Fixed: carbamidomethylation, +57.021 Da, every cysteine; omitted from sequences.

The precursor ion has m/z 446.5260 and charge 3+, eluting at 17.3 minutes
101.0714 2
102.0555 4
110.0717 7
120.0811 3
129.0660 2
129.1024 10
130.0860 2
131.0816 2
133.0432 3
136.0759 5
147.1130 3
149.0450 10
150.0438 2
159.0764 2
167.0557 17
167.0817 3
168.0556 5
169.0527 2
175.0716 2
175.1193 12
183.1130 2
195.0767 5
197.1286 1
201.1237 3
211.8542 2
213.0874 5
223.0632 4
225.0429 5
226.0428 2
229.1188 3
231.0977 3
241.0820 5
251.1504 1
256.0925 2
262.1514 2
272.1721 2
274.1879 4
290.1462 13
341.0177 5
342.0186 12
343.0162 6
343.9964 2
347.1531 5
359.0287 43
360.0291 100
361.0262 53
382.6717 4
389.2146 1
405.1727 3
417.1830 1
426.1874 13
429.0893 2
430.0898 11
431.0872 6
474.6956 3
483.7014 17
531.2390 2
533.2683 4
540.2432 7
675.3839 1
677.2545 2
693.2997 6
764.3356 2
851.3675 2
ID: EELDSACKDDR
P(correct): 99%
Also possible: none close
Modified residues: only the fixed ones
Monoisotopic mass: 1336.5565 Da
Matched intensity: 23%
Cleavages seen: 9 of 10
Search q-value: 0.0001
Source protein: Tensin-3 (Tns3, Q5SSZ5)
Position in protein: 277-287
Protein's organism: Mus musculus
Order not shown by the fragments: none
Annotated peaks:
mz,ion
102.0555,a1
133.0432,imm C(cam)
175.1193,y1
231.0977,a2
241.0820,b2-H2O
290.1462,y2
347.1531,y5(2+)
382.6717,y6(2+)
405.1727,y3
417.1830,y7-H2O(2+)
426.1874,y7(2+)
474.6956,y8-H2O(2+)
483.7014,y8(2+)
531.2390,y9-H2O(2+)
533.2683,y4
540.2432,y9(2+)
693.2997,y5
764.3356,y6
851.3675,y7

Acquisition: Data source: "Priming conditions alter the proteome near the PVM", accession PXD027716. Organism: Mus musculus. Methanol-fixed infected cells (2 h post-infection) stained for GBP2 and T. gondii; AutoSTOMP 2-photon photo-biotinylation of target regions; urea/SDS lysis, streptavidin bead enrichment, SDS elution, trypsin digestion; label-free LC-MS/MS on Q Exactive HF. Sample details: strain: T. gondii ME49 expressing GFP and luciferase; material: bone marrow-derived dendritic cells; treatment: Toxoplasma gondii infection; time: 2 h post-infection. Digested with trypsin. Fragmentation was carried out by HCD, with Q Exactive HF as the instrument.